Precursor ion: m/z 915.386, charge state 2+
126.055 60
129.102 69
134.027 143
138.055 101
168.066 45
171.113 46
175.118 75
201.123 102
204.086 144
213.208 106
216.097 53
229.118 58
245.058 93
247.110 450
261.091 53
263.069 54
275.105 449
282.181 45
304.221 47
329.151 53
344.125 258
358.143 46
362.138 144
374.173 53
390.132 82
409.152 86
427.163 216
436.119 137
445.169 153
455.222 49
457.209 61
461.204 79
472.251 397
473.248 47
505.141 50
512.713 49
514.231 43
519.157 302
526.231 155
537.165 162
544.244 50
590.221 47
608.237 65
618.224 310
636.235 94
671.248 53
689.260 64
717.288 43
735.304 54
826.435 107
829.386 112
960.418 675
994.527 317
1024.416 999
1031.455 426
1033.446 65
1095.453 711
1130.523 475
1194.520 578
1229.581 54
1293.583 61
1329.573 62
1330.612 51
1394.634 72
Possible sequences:
1. C(cm)IC(cm)TVVAPQQTM(ox)C(cm)SR: very likely
Formula: C71H120N20O28S4; Theoretical neutral mass: 1828.7464 Da; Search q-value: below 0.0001; Precursor neutral mass: 1828.757 Da; Order not fixed by the main ion series: C1-I2, P8-Q9, T11-S14
Assignments:
a1	134.027
internal-VA	171.113
y1	175.118
internal-TV	201.123
internal-C(cm)T-H2O	245.058
a2	247.110
internal-C(cm)T	263.069
b2	275.105
internal-C(cm)TV-H2O	344.125
internal-C(cm)TV	362.138
b3	436.119
internal-PQQT	455.222
internal-C(cm)TVV	461.204
y8++	512.713
b4-H2O	519.157
b4	537.165
a5	608.237
b5-H2O	618.224
b5	636.235
y5	671.248
b6-H2O	717.288
b6	735.304
y8-CH4SO	960.418
y8	1024.416
b9	1031.455
y9	1095.453
y10-CH4SO	1130.523
y10	1194.520
y11	1293.583
y12	1394.634

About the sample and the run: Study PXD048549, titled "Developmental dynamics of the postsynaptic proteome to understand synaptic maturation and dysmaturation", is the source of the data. The study covers Callithrix jacchus and Mus musculus. Experimental condition: health: normal; time: adult; extract: postsynaptic density fraction. The digest was prepared with trypsin. The mass spectrometer used was Q Exactive HF-X, with HCD as the fragmentation method.